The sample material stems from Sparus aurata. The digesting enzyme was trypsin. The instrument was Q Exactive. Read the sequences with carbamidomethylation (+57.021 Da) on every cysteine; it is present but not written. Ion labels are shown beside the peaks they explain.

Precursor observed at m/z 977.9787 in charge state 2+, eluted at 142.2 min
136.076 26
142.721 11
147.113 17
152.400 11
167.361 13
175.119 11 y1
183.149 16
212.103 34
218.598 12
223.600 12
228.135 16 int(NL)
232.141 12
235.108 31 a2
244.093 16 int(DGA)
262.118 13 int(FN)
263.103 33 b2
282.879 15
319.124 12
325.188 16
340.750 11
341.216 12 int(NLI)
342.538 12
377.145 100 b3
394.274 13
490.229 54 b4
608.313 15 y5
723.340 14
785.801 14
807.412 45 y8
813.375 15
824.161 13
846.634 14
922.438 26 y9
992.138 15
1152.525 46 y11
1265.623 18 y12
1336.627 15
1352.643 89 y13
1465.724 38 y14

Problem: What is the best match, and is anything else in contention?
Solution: DFNLISITEDGAAANFTR [0.99]

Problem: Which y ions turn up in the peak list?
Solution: y1, y5, y8, y9, y11, y12, y13 and y14.

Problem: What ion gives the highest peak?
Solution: m/z 377.145 corresponds to b3, i.e. the first 3 residues (DFN), charge 1+.

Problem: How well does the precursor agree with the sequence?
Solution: theoretical_mz=977.9789; error=-0.2 ppm.

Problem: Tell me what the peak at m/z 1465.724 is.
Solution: Identity of m/z 1465.724: y14 - the last 14 residues (ISITEDGAAANFTR), charge 1+.